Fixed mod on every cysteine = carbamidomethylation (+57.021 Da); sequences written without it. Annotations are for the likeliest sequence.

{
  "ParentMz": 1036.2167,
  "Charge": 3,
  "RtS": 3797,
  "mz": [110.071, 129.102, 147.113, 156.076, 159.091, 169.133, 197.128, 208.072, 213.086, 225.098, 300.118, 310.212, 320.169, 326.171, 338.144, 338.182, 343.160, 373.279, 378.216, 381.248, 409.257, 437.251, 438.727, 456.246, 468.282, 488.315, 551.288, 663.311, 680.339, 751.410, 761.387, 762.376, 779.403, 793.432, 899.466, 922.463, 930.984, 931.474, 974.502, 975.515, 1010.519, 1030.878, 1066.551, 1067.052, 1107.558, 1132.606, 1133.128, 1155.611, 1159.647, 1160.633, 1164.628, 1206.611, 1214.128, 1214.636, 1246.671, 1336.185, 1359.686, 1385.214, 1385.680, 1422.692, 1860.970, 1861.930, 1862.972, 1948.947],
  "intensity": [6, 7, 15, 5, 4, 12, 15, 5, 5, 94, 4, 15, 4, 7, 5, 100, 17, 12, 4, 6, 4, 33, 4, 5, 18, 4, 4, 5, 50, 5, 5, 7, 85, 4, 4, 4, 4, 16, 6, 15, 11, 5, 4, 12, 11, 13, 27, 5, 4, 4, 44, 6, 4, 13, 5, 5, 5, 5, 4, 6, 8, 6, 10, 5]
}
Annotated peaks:
m/z 147.113: y1 +K
m/z 373.279: y3 +LI
m/z 488.315: y4 +D
m/z 1107.558: y9
m/z 1422.692: y12 +SEV
m/z 1860.970: y16
m/z 930.984: y16^2+
m/z 974.502: y17^2+ +S
m/z 1066.551: y19^2+ +LA
m/z 1164.628: y21^2+ +PV
m/z 1385.214: y25^2+
m/z 225.098: b2 +SH
m/z 338.182: b3 +L
m/z 437.251: b4 +V
m/z 551.288: b5 +N
m/z 680.339: b6 +E
m/z 779.403: b7 +V
m/z 438.727: b8^2+ +P
m/z 975.515: b9 +V
m/z 1159.647: b11 +LA
m/z 1246.671: b12 +S
m/z 129.102: y1-H2O
m/z 922.463: y16-NH3^2+
m/z 1155.611: y21-H2O^2+
m/z 320.169: b3-H2O
m/z 663.311: b6-NH3
m/z 761.387: b7-H2O
m/z 762.376: b7-NH3
m/z 409.257: a4
m/z 751.410: a7
m/z 169.133: int(VP-CO)
m/z 197.128: int(VP)
m/z 213.086: int(PD)
m/z 300.118: int(SPD)
m/z 310.212: int(PVL)
m/z 326.171: int(EVP)
m/z 343.160: int(VNE)
m/z 381.248: int(PVLA)
m/z 456.246: int(LVNE)
m/z 468.282: int(PVLAS)
m/z 110.071: Imm-H
Putative peptide: SHLVNEVPVLASPDLLSEVSEM(ox)KQDLIK, 99%
Chemical formula: C136H228N34O46S | Calculated monoisotopic mass: 3105.6268 Da | Precursor error: +0.5 ppm | Intensity explained: 79% | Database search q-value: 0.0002 | Taxon: Mus musculus

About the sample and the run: Sample from Mus musculus. Protein digestion was performed with trypsin. Data acquired on Q Exactive HF.